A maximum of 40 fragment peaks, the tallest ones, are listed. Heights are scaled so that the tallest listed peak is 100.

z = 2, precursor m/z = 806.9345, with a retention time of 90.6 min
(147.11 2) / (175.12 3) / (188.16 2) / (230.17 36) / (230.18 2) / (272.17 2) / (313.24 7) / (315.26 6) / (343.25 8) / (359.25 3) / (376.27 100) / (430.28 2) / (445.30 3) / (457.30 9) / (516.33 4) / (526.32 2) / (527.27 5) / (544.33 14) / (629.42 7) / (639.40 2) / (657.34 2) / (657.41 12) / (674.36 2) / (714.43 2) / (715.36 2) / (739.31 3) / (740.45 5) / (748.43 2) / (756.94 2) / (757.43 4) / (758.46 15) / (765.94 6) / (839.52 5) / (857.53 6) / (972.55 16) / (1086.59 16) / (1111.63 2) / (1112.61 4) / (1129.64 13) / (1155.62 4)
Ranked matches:
#1 (+229.16)-INSITVDNC(+47.98)K(+229.16), 0.90
Intensity explained: 80%
Bonds covered: 9 of 9
Protein: Adenylyl cyclase-associated protein 1 (CAP1, Q01518)
Residues: 367-376
Protein's organism: Homo sapiens
Residues the ladder does not order: none
Fragment matches:
(147.11 2) ? / (175.12 3) ? / (188.16 2) ? / (230.17 36) intact tag / (230.18 2) ? / (272.17 2) ? / (313.24 7) ? / (315.26 6) a1 / (343.25 8) b1 / (359.25 3) y1-NH3 / (376.27 100) y1 / (430.28 2) ? / (445.30 3) ? / (457.30 9) b2 / (516.33 4) a3 / (526.32 2) b3-H2O / (527.27 5) y2 / (544.33 14) b3 / (629.42 7) a4 / (639.40 2) b4-H2O / (657.34 2) ? / (657.41 12) b4 / (674.36 2) ? / (714.43 2) ? / (715.36 2) ? / (739.31 3) y4-NH3 / (740.45 5) b5-H2O / (748.43 2) ? / (756.94 2) ? / (757.43 4) ? / (758.46 15) b5 / (765.94 6) ? / (839.52 5) b6-H2O / (857.53 6) b6 / (972.55 16) b7 / (1086.59 16) b8 / (1111.63 2) ? / (1112.61 4) ? / (1129.64 13) ? / (1155.62 4) ?

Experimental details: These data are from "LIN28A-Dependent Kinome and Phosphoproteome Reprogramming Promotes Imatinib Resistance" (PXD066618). Source species: Homo sapiens. The study compares the proteome and phosphoproteome of the K562 chronic myeloid leukemia cell line with an imatinib-resistant derivative (ImR), cultured with or without imatinib, to find mediators of tyrosine kinase inhibitor resistance. Further TMT plexes compare ImR cells with LIN28A shRNA knockdown against scrambled control, and K562 cells overexpressing LIN28A against empty vector. Each run is a high-pH fraction of one multiplexed TMT-11plex pool, so conditions are mixed within each run. Sample details: material: cells; medium: IMDM with GlutaMAX and 10% fetal bovine serum; extract: pSer/pThr phosphopeptides (Ti4+-IMAC). The protease used was trypsin. Spectra were acquired by HCD fragmentation; the instrument was Q Exactive Plus.